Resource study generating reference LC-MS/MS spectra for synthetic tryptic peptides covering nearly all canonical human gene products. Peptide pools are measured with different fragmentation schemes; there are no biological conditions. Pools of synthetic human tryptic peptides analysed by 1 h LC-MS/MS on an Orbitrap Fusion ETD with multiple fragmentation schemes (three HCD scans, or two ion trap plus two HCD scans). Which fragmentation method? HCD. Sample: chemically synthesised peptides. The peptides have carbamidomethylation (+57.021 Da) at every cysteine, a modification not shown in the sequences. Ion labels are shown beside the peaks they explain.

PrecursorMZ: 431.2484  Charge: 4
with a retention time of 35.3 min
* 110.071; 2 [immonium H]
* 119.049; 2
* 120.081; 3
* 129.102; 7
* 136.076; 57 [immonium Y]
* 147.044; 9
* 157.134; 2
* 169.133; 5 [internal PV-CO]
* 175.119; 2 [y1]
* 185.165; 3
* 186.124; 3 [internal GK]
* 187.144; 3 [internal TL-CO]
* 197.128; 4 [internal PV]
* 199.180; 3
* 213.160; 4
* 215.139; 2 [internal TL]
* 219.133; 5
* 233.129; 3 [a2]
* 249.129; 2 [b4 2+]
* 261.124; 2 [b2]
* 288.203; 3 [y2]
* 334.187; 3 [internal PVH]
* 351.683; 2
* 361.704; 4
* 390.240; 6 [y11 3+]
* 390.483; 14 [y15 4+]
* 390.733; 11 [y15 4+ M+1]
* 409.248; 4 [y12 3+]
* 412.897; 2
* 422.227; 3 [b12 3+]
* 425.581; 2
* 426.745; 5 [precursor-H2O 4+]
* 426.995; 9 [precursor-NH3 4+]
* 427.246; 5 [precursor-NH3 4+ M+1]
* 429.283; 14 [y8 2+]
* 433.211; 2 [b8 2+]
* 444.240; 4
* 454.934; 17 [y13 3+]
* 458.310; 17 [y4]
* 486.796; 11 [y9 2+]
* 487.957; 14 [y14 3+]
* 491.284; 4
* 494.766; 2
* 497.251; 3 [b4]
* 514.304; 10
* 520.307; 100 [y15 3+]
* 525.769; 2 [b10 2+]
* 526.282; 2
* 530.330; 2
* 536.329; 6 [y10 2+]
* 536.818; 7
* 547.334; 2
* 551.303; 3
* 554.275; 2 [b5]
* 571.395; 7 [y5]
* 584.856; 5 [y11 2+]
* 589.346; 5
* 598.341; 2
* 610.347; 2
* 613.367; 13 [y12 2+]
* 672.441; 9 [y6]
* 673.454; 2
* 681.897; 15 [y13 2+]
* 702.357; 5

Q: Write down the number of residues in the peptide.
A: 16 residues.

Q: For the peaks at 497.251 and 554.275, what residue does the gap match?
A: The observed gap, 57.024, agrees with the residue mass of glycine (G), 57.021.

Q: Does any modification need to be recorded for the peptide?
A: No modifications to list.

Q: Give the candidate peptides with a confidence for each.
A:
  YPVHGPVDGKTLGLLR (confident)